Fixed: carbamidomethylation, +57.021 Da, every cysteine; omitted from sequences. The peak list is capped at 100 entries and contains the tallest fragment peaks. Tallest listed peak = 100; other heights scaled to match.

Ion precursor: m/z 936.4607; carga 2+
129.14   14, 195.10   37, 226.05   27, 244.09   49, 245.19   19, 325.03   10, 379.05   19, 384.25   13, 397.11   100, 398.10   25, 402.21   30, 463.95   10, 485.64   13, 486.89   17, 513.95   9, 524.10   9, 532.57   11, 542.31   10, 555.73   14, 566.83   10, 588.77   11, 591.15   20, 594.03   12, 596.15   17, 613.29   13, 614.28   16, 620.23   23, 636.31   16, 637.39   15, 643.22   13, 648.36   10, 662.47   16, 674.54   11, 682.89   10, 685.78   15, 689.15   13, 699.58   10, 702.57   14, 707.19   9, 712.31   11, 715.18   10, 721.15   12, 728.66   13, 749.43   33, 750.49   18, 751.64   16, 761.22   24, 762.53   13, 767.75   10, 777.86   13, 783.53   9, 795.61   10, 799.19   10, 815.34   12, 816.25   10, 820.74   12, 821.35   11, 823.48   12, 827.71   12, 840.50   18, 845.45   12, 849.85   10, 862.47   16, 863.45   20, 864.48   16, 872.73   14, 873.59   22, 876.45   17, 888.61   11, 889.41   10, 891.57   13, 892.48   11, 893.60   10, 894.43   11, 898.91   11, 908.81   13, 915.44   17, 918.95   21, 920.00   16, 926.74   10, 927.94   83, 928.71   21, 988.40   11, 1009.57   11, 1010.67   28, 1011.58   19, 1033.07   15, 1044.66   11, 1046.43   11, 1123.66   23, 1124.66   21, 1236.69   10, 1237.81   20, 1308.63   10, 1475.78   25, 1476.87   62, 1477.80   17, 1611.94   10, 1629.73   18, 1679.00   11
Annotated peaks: 244.09 = y2, 402.21 = y4, 863.45 = y9, 1123.66 = y11, 1236.69 = y12, 1475.78 = y15, 195.10 = b2, 397.11 = b4, 636.31 = b7, 749.43 = b8, 862.47 = b9, 1009.57 = b10, 129.14 = y1-H2O, 384.25 = y4-H2O, 379.05 = b4-H2O, 927.94 = p-H2O(2+), 398.10 = b4 iso1, 750.49 = b8 iso1
Peptide: HGSDPAAILFTSGSEGTPK (confidence 0.99)
Theoretical neutral mass: 1870.9061 Da
Precursor error: +0.4 ppm
Share of listed intensity explained: 32%
Bond coverage: 8 of 18

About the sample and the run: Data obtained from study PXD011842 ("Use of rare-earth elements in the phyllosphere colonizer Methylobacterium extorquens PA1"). The sample originates from Methylorubrum extorquens PA1. Protease for the digest: trypsin. Acquisition details: instrument Orbitrap Fusion, fragmentation HCD. Fragment tolerance: 0.5 m/z.